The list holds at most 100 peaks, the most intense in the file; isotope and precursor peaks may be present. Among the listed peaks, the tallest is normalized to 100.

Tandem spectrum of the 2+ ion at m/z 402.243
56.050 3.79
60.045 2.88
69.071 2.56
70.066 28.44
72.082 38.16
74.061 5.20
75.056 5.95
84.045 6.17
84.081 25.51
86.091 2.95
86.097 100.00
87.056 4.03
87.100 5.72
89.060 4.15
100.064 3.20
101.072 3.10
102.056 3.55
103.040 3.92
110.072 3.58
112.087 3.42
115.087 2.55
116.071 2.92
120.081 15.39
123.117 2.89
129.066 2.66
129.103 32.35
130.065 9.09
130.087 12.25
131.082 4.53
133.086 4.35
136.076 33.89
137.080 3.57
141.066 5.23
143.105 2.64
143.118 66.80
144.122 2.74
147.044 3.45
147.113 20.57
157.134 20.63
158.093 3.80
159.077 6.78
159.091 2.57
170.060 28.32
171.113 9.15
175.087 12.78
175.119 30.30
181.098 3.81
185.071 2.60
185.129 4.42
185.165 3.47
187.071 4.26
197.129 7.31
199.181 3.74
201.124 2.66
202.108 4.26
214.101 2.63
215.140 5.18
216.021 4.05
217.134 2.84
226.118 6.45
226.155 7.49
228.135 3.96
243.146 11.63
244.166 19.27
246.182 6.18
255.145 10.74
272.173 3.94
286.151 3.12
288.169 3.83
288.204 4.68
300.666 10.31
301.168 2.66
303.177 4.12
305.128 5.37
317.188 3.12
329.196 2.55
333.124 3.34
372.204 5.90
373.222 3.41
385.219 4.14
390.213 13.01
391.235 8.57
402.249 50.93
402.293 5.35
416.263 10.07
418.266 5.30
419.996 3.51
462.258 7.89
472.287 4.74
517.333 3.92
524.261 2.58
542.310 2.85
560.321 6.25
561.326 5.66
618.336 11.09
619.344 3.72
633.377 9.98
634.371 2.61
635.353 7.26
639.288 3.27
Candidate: GINKFPK (65%)
Fragment annotation:
- y1, 147.113
- y2, 244.166
- y3, 391.235
- y5, 633.377
- y5++, 317.188
- b2, 171.113
- b5, 560.321
- y1-H2O, 129.103
- y1-NH3, 130.087
- y2-H2O, 226.155
- y3-H2O, 373.222
- b5-H2O, 542.310
- a2, 143.118
- internal NKF, 390.213
- imm(P), 70.066
- imm(K-NH3), 84.081
- imm(L/I), 86.097
- imm(N), 87.056
- imm(F), 120.081
- imm(L/I) isotope, 87.100
- a2 isotope, 144.122

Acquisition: Sample source (organism): Segatella baroniae B14. Recorded for this sample: strain: B14; material: cells; medium: M2-B. Enzyme: trypsin. The mass spectrometer used was Q Exactive HF, with HCD as the fragmentation method.